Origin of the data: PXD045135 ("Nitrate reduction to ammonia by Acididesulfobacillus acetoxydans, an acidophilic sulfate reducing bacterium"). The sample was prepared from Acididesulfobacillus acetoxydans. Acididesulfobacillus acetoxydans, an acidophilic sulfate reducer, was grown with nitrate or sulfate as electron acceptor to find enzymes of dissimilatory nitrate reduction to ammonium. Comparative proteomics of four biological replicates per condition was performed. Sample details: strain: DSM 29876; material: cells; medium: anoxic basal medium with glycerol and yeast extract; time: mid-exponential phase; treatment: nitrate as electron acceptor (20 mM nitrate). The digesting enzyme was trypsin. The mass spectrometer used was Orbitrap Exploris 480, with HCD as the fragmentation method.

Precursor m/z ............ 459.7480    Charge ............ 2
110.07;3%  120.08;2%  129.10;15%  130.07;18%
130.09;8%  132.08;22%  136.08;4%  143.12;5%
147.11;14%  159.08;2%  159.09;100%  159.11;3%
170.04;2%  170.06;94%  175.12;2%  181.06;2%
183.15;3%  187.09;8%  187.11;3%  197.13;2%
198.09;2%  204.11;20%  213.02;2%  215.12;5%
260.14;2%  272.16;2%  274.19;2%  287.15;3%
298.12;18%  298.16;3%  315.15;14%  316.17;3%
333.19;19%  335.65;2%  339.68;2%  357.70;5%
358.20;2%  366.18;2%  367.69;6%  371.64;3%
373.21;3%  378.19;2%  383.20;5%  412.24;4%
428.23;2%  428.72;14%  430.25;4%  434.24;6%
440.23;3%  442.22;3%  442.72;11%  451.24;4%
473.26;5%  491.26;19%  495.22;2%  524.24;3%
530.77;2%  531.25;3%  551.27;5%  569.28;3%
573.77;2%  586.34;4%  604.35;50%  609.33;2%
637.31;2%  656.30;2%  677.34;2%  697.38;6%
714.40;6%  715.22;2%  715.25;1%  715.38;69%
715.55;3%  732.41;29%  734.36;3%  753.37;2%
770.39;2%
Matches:
1. WQLGTWK 99%
Mods: none; Formula: C45H63N11O10; Monoisotopic mass: 917.4759 Da; Error: +6.0 ppm; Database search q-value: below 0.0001; Protein match: Cytochrome-c oxidase (DEACI_0711, A0A8S0WEF1)
Peak labels: 159.09 [immonium W], 715.38 [y6-NH3], 604.35 [y5], 732.41 [y6], 333.19 [y2], 491.26 [y4], 298.12 [b2-NH3], 129.10 [y1-H2O], 147.11 [y1], 315.15 [b2], 130.09 [y1-NH3], 434.24 [y3], 714.40 [y6-H2O], 357.70 [y6-H2O^2], 473.26 [y4-H2O], 586.34 [y5-H2O], 451.24 [parent-NH3^2], 316.17 [y2-NH3], 287.15 [a2], 272.16 [int. LGT], 159.08 [int. GT], 428.23 [b3]